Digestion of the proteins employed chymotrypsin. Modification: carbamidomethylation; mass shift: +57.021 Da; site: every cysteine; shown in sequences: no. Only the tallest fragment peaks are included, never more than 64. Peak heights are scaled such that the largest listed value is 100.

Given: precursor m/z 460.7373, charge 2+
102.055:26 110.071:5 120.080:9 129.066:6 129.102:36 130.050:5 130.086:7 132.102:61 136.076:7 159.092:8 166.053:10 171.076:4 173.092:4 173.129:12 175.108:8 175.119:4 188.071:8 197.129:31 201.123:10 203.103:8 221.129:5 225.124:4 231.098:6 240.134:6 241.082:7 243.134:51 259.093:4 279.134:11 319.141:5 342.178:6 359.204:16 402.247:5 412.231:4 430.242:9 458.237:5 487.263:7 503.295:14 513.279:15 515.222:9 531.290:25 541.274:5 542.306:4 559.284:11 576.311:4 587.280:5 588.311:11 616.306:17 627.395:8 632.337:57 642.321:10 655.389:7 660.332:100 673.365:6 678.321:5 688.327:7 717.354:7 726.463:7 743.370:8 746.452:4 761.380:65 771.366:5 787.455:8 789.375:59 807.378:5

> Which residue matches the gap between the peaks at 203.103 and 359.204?
The spacing of 156.101 matches arginine (R), whose residue mass is 156.101.

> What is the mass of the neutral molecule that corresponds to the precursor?
919.460 Da, where the mass equals 2 times (m/z − 1.00728).

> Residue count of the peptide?
8 residues in total.

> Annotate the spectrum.
132.102 -> y1, 203.103 -> b2, 359.204 -> b3, 430.242 -> b4, 531.290 -> b5, 660.332 -> b6, 789.375 -> b7, 243.134 -> y2-H2O, 342.178 -> b3-NH3, 412.231 -> b4-H2O, 513.279 -> b5-H2O, 642.321 -> b6-H2O, 771.366 -> b7-H2O, 175.108 -> a2, 402.247 -> a4, 503.295 -> a5, 632.337 -> a6, 761.380 -> a7, 173.092 -> AT internal, 231.098 -> TE internal, 241.082 -> EE-H2O internal, 259.093 -> EE internal, 458.237 -> RATE internal, 102.055 -> Imm-E

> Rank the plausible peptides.
#1 TTRATEEL (secure)

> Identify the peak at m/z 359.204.
Peak m/z 359.204 -> b3: the first 3 residues (TTR), charge 1+.

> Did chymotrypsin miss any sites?
It has none.